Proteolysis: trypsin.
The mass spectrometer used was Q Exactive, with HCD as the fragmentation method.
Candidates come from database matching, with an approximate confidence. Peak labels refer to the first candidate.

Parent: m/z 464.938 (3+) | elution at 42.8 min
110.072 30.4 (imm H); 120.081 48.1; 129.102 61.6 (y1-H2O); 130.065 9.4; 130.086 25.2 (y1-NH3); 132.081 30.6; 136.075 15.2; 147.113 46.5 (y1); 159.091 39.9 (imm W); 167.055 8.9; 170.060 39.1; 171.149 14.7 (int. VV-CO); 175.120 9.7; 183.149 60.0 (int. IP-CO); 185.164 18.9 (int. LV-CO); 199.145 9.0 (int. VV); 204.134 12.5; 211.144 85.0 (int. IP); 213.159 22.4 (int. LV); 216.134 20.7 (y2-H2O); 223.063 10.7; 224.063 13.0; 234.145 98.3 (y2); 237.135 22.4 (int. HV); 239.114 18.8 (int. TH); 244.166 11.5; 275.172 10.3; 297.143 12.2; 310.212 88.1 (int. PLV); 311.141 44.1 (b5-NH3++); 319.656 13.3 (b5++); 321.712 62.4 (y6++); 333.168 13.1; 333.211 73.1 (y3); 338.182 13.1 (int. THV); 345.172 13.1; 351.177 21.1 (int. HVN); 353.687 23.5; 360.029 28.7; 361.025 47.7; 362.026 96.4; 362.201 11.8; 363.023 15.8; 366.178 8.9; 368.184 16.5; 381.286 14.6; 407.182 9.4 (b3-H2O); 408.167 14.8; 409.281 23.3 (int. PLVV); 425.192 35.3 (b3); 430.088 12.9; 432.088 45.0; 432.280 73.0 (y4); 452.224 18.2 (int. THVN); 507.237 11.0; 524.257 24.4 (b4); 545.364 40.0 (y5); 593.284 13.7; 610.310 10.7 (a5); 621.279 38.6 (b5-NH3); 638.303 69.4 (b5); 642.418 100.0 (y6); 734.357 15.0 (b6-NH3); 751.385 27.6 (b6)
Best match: WTHVNIPLVVSK 0.99
Mods: none
Calculated mass: 1391.7925 Da
Matched intensity: 69%
Backbone bonds with an ion: 9 of 11
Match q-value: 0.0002
Order taken from the database: W1-H3